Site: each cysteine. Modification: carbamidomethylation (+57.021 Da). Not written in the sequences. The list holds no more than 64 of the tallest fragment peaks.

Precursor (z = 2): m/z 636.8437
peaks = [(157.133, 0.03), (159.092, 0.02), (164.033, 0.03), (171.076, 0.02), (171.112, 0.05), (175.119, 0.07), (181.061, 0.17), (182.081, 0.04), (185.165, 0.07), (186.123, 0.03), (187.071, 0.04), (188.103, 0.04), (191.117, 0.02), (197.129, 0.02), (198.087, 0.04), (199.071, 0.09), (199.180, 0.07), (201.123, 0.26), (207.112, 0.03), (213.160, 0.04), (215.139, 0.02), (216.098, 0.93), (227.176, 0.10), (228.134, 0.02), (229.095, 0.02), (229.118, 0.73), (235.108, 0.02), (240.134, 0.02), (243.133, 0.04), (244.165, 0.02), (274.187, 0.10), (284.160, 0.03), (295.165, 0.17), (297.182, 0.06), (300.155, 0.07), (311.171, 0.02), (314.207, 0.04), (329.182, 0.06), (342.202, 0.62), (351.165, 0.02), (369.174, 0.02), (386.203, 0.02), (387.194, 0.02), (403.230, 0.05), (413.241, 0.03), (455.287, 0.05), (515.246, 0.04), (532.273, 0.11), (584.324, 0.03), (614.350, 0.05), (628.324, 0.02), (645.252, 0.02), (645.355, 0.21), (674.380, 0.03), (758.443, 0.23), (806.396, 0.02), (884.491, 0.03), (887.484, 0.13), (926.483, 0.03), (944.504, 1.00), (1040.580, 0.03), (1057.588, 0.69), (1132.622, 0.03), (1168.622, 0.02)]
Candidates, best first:
#1 SQIGELLEEVR, 0.99
Elemental formula: C54H93N15O20 | Calculated monoisotopic mass: 1271.6721 Da | Share of listed intensity explained: 74% | Bond coverage: 9 of 10 | Protein match: Phenylalanine--tRNA ligase beta subunit (pheT, O67620) | Protein's organism: Aquifex aeolicus | Order not fixed by the main ion series: S1-Q2
Labelled peaks:
y1 +R: 175.12
y2 +V: 274.19
y3 +E: 403.23
y4 +E: 532.27
y5 +L: 645.36
y6 +L: 758.44
y7 +E: 887.48
y8 +G: 944.50
y9 +I: 1057.59
b2 +SQ: 216.10
b3 +I: 329.18
b4 +G: 386.20
b5 +E: 515.25
b6 +L: 628.32
y10-NH3: 1168.62
y10-H2O(2+): 584.32
b2-H2O: 198.09
b2-NH3: 199.07
b3-H2O: 311.17
b4-NH3: 369.17
a2: 188.10
int(IG): 171.11
int(GE): 187.07
int(LL-CO): 199.18
int(EV-CO): 201.12
int(EL-CO): 215.14
int(LL): 227.18
int(EV): 229.12
int(EL): 243.13
int(IGE): 300.16
int(IGEL): 413.24

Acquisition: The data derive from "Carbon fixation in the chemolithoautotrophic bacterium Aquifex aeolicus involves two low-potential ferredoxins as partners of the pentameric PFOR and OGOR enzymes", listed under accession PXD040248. The analysed material came from Aquifex aeolicus. Proteolysis: trypsin. The mass spectrometer used was Q Exactive, with HCD as the fragmentation method.